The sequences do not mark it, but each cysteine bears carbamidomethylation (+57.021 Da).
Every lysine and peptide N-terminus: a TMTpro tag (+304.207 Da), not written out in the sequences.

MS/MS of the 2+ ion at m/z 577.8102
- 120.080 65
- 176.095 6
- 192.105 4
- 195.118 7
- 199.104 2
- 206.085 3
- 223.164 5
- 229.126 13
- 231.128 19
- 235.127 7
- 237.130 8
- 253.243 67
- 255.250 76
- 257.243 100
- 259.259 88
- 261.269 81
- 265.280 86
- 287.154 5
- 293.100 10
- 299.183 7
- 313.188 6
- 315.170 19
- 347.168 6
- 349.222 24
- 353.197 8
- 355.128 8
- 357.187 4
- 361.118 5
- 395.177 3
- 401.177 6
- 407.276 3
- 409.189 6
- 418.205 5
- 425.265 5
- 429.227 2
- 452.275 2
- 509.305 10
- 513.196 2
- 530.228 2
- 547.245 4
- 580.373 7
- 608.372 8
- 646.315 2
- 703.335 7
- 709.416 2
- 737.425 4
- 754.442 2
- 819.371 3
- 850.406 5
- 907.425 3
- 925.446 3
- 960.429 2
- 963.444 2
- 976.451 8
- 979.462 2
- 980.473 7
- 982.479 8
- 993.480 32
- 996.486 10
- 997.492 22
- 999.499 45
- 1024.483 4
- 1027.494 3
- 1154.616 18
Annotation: {"120.080": "F immonium", "401.177": "y3-NH3", "418.205": "y3", "452.275": "b1", "509.305": "b2", "530.228": "y4-NH3", "547.245": "y4", "580.373": "a3", "608.372": "b3", "646.315": "y5", "703.335": "y6", "709.416": "a4", "737.425": "b4", "1154.616": "p"}
Peptide candidates:
* FGVEQDR - 90%
Modifications: only the fixed ones
Elemental formula: C44[13C]7H80N12[15N]2O16
Theoretical neutral mass: 1153.6052 Da
Precursor mass error: +0.5 ppm
Explained intensity: 14%
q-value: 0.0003
Species: Cricetulus griseus
Measured neutral mass: 1153.606 Da

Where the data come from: The sample was taken from Cricetulus griseus. Experimental condition: run type: fraction series; strain: CHO-K1 GS; material: cells; extract: tryptic peptides, high pH reversed-phase fraction; fraction: fraction 2. Proteins were proteolysed with trypsin. Source instrument: timsTOF Pro.